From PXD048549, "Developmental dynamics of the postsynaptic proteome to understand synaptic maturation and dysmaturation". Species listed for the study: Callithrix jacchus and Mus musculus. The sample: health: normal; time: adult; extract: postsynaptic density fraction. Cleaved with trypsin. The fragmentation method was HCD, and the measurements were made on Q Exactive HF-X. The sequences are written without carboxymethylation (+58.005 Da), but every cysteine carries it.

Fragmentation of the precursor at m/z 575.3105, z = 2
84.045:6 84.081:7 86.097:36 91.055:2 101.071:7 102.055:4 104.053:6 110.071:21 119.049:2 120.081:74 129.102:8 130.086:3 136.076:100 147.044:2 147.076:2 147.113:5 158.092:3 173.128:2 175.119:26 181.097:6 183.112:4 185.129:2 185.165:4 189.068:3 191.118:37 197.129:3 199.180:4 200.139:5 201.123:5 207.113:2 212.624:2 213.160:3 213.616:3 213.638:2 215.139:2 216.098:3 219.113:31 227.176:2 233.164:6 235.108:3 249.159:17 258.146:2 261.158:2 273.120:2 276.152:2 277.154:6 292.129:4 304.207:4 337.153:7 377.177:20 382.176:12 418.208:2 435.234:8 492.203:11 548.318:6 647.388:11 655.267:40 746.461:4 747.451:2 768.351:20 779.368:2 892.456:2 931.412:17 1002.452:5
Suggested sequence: MGSQVVIPYR [very high]
Mods: none; Molecular formula: C51H84N14O14S; Theoretical neutral mass: 1148.6012 Da; Intensity explained: 34%; Bonds covered: 6 of 9; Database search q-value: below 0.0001; Protein: NADH dehydrogenase [ubiquinone] 1 alpha subcomplex subunit 9, mitochondrial (NDUFA9, F7B597); Residues: 76-85; Species: Callithrix jacchus; Order not fixed by the main ion series: M1-G2, S3-Q4, P8-Y9
Marked peaks: {"imm(Q-NH3)": 84.045, "imm(L/I)": 86.097, "imm(Q)": 101.071, "imm(M)": 104.053, "imm(Y)": 136.076, "y1-NH3": 158.092, "y1": 175.119, "b2": 189.068, "int GSQ": 273.120, "y3-NH3": 418.208, "y3": 435.234, "y4": 548.318, "y5": 647.388, "y6": 746.461}
Likely also present: FAYLYDSDR (2+), giving b2 219.113, y3 377.177, b3 382.176, y4 492.203, y5 655.267, y6 768.351, y7 931.412, y8 1002.452